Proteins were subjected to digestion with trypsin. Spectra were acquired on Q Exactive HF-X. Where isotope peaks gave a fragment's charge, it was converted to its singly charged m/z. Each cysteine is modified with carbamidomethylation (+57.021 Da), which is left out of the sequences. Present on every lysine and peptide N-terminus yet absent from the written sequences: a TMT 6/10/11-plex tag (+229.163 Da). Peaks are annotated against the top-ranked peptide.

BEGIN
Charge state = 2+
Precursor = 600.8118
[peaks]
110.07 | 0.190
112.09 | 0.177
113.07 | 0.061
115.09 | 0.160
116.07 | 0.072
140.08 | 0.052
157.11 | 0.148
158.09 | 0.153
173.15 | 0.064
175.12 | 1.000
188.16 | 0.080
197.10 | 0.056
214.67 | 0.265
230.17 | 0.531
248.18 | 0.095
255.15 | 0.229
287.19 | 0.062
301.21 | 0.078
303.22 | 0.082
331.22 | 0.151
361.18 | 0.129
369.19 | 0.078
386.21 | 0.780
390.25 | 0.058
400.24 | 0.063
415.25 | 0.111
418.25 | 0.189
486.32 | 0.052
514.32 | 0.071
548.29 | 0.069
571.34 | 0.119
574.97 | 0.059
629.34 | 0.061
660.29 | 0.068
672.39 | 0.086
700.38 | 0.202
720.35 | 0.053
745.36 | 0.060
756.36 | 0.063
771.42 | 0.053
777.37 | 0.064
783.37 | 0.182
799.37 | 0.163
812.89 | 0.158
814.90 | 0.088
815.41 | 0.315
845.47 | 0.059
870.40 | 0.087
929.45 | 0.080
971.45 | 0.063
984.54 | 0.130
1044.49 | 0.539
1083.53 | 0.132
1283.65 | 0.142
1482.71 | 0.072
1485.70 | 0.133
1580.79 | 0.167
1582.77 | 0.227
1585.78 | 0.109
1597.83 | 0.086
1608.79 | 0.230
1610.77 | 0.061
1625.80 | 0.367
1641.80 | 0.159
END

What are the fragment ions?
y(1) +R 175.12, y(4) +GGP 386.21, y(9) 783.37, y(10) +S 870.40, b(1) +T 331.22, b(2) +S 418.25, b(5) +PGG 629.34, b(6) +A 700.38, b(7) +D 815.41, b(9) +GG 929.45, y(1)-H2O 157.11, y(1)-NH3 158.09, y(2)-NH3 255.15, y(4)-NH3 369.19, b(2)-H2O 400.24, a(1) 303.22, a(2) 390.25, a(6) 672.39, imm. R-NH3 112.09, cleaved tag 230.17

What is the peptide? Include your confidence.
TSPGGADGGPR (confidence 0.99)

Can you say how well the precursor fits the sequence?
-0.6 ppm, based on a calculated m/z of 600.8122.

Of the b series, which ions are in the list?
b1, b2, b5, b6, b7 and b9.